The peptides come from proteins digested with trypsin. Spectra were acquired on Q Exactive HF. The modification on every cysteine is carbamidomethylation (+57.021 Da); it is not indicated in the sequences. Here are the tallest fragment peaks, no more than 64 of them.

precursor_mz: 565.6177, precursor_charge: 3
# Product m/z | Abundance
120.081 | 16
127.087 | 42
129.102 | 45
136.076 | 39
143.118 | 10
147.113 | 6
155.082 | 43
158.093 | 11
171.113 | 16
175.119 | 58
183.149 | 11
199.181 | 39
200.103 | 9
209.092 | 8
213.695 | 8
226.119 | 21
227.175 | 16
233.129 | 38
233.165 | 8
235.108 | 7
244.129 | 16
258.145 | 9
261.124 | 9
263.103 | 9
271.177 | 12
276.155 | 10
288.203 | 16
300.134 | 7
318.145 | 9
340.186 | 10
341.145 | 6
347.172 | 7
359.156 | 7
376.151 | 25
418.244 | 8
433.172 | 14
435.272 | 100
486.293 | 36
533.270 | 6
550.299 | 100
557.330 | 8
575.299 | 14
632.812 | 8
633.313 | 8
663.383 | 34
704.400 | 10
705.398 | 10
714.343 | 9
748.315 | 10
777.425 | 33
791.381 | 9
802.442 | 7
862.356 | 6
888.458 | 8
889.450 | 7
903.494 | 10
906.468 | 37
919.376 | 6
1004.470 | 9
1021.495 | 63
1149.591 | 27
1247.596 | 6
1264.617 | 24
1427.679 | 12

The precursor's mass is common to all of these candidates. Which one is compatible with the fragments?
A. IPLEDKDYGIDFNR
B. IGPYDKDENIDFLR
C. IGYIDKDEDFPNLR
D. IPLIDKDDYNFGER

Answer: B
b and y ions with a match: 2 for A, 16 for B, 4 for C and 2 for D.

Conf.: 0.99
Fragment matches: 175.12: y1, 288.20: y2, 435.27: y3, 550.30: y4, 663.38: y5, 777.43: y6, 906.47: y7, 1021.50: y8, 1149.59: y9, 575.30: y9++, 1264.62: y10, 632.81: y10++, 1427.68: y11, 714.34: y11++, 791.38: y13++, 171.11: b2, 158.09: y1-NH3, 271.18: y2-NH3, 418.24: y3-NH3, 533.27: y4-NH3, 888.46: y7-H2O, 889.45: y7-NH3, 1004.47: y8-NH3, 1247.60: y10-NH3, 143.12: a2, 127.09: internal GP-CO, 155.08: internal GP, 233.13: internal PY-CO, 235.11: internal DF-CO, 244.13: internal DK, 261.12: internal PY, 263.10: internal DF, 318.15: internal GPY, 359.16: internal DKD, 376.15: internal PYD, 433.17: internal GPYD, 748.32: internal PYDKDE, 120.08: F immonium, 136.08: Y immonium, 633.31: y10++ isotope
Probable second peptide in the scan: LLAQFAPIEK [z=2] - 147.11: y1, 227.18: b2, 276.16: y2, 486.29: y4, 557.33: y5, 704.40: y6, 903.49: y8